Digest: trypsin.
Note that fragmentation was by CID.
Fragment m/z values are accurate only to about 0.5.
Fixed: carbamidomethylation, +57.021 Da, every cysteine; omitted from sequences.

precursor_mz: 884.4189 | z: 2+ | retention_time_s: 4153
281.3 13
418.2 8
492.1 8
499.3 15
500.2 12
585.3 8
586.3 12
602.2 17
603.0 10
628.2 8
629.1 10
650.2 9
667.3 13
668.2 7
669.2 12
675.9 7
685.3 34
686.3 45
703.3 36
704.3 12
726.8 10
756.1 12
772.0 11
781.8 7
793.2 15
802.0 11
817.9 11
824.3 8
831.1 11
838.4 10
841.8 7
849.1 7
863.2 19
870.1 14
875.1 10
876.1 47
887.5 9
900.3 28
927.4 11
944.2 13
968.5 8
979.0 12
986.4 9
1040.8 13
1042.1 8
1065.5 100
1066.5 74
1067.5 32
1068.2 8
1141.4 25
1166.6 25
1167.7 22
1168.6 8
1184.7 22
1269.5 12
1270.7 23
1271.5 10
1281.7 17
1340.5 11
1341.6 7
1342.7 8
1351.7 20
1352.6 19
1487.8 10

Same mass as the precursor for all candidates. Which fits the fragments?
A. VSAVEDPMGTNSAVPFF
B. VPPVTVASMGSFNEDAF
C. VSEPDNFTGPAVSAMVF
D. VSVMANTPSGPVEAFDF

D (VSVMANTPSGPVEAFDF). Matched b and y ions: 3 for A, 0 for B, 1 for C and 15 for D.

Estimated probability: 0.99
Identified fragments:
mz,ion
1065.5,y10
1066.5,y10 iso1
686.3,b7-NH3
703.3,b7
685.3,b7-H2O
1166.6,y11
1167.7,y11 iso1
1351.7,y13
1352.6,y13 iso1
602.2,b6
499.3,y4
281.3,y2
1269.5,b13
704.3,b7 iso1
927.4,b10-NH3
1340.5,b14
1487.8,b15
887.5,b9
585.3,b6-NH3
824.3,y7
968.5,y9
628.2,y5
1341.6,b14 iso1